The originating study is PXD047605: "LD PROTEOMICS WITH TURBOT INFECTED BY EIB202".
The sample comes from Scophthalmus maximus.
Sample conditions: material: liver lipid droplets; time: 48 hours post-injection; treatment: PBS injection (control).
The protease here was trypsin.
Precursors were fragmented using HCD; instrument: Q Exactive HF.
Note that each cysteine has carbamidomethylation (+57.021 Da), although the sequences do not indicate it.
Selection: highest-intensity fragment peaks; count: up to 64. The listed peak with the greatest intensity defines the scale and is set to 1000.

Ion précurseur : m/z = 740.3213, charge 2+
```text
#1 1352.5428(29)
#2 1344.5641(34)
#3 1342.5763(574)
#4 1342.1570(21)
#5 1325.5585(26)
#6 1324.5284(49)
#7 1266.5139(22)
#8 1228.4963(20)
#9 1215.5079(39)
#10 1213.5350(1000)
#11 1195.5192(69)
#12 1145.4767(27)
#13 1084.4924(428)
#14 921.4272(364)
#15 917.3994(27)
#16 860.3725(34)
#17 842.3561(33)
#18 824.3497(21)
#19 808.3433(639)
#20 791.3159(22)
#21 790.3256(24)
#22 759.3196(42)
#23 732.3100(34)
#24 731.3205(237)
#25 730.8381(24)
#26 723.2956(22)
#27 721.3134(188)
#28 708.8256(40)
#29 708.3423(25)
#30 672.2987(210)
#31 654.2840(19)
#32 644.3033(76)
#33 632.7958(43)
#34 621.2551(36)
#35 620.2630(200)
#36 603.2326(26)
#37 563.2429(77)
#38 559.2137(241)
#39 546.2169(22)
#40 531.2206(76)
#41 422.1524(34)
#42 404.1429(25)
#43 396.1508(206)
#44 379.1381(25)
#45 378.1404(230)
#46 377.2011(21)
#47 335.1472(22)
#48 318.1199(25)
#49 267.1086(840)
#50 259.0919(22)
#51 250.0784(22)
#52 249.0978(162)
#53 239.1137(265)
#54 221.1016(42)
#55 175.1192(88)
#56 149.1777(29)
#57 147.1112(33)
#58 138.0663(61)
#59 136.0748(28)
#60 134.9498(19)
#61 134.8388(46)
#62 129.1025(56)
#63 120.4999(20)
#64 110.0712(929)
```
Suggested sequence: HEEYLSTGPMCR
Certainty: 0.99
Modifications: only the fixed ones | Error: -0.1 ppm | Backbone bonds with an ion: 10 of 11
Assignments:
175.1192: y1 +R
335.1472: y2 +C
563.2429: y4 +PM
620.2630: y5 +G
721.3134: y6 +T
808.3433: y7 +S
921.4272: y8 +L
1084.4924: y9 +Y
1213.5350: y10 +E
1342.5763: y11 +E
267.1086: b2 +HE
396.1508: b3 +E
559.2137: b4 +Y
672.2987: b5 +L
860.3725: b7 +ST
917.3994: b8 +G
318.1199: y2-NH3
546.2169: y4-NH3
603.2326: y5-NH3
790.3256: y7-H2O
791.3159: y7-NH3
1195.5192: y10-H2O
1325.5585: y11-NH3
249.0978: b2-H2O
378.1404: b3-H2O
654.2840: b5-H2O
239.1137: a2
531.2206: a4
644.3033: a5
731.3205: precursor-H2O 2+
259.0919: EE internal
404.1429: EEY-H2O internal
422.1524: EEY internal
110.0712: imm(H)
136.0748: imm(Y)